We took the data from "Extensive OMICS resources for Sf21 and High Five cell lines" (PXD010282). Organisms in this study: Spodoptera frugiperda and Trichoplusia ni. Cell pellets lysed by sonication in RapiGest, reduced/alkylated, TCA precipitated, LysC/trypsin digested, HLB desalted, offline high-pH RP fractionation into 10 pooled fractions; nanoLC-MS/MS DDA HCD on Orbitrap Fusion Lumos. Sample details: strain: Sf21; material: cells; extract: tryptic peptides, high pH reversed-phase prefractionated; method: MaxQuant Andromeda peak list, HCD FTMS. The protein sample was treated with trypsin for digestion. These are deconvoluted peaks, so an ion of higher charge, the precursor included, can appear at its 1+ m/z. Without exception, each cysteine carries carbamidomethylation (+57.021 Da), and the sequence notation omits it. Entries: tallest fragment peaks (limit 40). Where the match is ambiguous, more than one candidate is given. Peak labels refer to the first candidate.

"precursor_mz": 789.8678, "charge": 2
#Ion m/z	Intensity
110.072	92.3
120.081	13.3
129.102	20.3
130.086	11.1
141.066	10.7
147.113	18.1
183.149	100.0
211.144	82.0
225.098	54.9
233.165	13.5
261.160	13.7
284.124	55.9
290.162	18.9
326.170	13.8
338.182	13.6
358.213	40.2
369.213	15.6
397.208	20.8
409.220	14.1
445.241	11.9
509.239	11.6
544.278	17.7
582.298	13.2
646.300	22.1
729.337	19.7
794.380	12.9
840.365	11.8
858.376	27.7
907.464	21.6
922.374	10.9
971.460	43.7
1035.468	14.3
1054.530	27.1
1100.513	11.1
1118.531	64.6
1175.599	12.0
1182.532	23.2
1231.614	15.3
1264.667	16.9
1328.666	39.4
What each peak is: [(110.072, "Imm-H"), (120.081, "Imm-F"), (129.102, "y(1)-18"), (130.086, "y(1)-17"), (147.113, "y(1)"), (284.124, "b(3)"), (326.170, "internal DPL"), (358.213, "internal PLF"), (369.213, "a(4)"), (397.208, "b(4)"), (445.241, "y(4)-64"), (509.239, "y(4)"), (544.278, "b(5)"), (582.298, "y(5)-64"), (646.300, "y(5)"), (729.337, "y(6)-64"), (858.376, "y(7)-64"), (922.374, "y(7)"), (971.460, "y(8)-64"), (1035.468, "y(8)"), (1118.531, "y(9)-64"), (1182.532, "y(9)"), (1231.614, "y(10)-64"), (1328.666, "y(11)-64")]
Match: ADPLFLEM(+15.99)HNTM(+15.99)K - 99%
Elemental formula: C68H107N17O22S2 | Intensity explained: 59% | Bond coverage: 7 of 12 | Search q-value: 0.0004 | Neutral mass: 1577.721 Da